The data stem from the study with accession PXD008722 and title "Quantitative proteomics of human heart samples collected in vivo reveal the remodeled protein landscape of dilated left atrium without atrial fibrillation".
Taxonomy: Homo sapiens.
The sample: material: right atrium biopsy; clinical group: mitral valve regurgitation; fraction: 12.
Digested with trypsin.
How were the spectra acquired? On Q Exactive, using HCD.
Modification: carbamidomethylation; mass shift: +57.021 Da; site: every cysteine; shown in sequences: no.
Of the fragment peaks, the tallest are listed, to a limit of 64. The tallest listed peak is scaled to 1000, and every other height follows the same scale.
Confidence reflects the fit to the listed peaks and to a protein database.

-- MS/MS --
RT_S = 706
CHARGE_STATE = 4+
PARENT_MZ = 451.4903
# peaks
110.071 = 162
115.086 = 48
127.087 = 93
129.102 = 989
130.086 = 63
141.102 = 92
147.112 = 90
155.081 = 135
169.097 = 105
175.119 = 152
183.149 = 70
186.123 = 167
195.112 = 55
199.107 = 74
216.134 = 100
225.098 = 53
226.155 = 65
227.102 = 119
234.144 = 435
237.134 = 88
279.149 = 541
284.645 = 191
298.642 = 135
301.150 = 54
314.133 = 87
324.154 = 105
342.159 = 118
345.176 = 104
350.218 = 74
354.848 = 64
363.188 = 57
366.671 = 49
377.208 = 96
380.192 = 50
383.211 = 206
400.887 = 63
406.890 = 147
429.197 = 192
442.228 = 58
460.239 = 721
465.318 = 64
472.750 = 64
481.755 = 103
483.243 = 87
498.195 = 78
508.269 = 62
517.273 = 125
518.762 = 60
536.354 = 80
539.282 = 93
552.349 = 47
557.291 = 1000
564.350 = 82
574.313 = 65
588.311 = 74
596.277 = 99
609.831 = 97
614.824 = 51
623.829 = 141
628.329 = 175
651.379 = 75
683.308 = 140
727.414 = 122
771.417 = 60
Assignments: 147.112 = y1; 234.144 = y2; 363.188 = y3; 460.239 = y4; 557.291 = y5; 279.149 = y5++; 628.329 = y6; 186.123 = b2; 301.150 = b3; 596.277 = b6; 298.642 = b6++; 683.308 = b7; 342.159 = b7++; 483.243 = b10++; 354.848 = b11+++; 588.311 = b12++; 623.829 = b13++; 129.102 = y1-H2O; 130.086 = y1-NH3; 216.134 = y2-H2O; 345.176 = y3-H2O; 442.228 = y4-H2O; 539.282 = y5-H2O; 169.097 = b2-NH3; 614.824 = b13-H2O++; 127.087 = int(GP-CO); 155.081 = int(GP); 195.112 = int(PP); 199.107 = int(PE-CO); 225.098 = int(SH); 226.155 = int(PK); 227.102 = int(PE); 314.133 = int(PES); 324.154 = int(PPE); 564.350 = int(PKGPLA); 110.071 = imm(H)
ID: GKDASHSPKGPLAPPESK
Est. probability: 99%
Mods: none
Theoretical neutral mass: 1801.9323 Da
Error: -0.1 ppm
Explained intensity: 72%
Cleavages seen: 12 of 17
Precursor neutral mass: 1801.932 Da
Order not fixed by the main ion series: G1-K2, A4-H6, P8-G10